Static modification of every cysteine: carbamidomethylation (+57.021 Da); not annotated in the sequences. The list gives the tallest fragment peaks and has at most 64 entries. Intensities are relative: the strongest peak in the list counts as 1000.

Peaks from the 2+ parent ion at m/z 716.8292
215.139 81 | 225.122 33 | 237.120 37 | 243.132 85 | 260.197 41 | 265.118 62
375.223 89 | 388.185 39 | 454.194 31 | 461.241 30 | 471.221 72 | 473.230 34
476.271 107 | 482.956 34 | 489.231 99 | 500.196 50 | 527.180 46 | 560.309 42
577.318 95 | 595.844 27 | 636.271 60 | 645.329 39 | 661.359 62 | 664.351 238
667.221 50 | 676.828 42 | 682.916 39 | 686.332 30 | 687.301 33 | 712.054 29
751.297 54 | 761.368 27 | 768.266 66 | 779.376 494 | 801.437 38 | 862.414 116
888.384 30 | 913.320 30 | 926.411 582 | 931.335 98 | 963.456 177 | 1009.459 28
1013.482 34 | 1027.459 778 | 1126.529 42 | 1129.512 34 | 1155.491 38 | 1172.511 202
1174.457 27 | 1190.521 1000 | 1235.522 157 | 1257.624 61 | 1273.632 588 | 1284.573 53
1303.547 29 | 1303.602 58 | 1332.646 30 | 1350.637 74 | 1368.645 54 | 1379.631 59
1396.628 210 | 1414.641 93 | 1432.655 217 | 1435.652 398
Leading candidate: EIYTM[Oxidation]DSTTDIK - 99%
Mods: oxidation on M5
Precursor mass error: -0.1 ppm
Explained intensity: 62%
Protein's organism: Mus musculus
Order taken from the database: I11-K12
Peak labels: a2 (215.14); b2-H2O (225.12); b2 (243.13); y2 (260.20); internal YT (265.12); y3 (375.22); b3-H2O (388.19); y4 (476.27); b4-H2O (489.23); internal YTM[Oxidation]D (527.18); y5 (577.32); b5-H2O (636.27); y6 (664.35); b6-H2O (751.30); y7-H2O (761.37); y7 (779.38); y8-CH4SO (862.41); y8 (926.41); y9-CH4SO (963.46); y9 (1027.46); y10-CH4SO (1126.53); y10-H2O (1172.51); y10 (1190.52); y11 (1303.60); parent (1432.66)

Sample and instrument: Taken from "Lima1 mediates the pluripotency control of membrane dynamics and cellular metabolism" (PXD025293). The biological material was derived from Mus musculus. Sample conditions: treatment: proximity-dependent biotinylation of Lima1 interactors; extract: anti-biotin antibody enrichment of biotinylated peptides. Protease: trypsin. Instrument = timsTOF Pro. Fragment peaks have been charge-reduced to 1+ wherever their charge could be determined.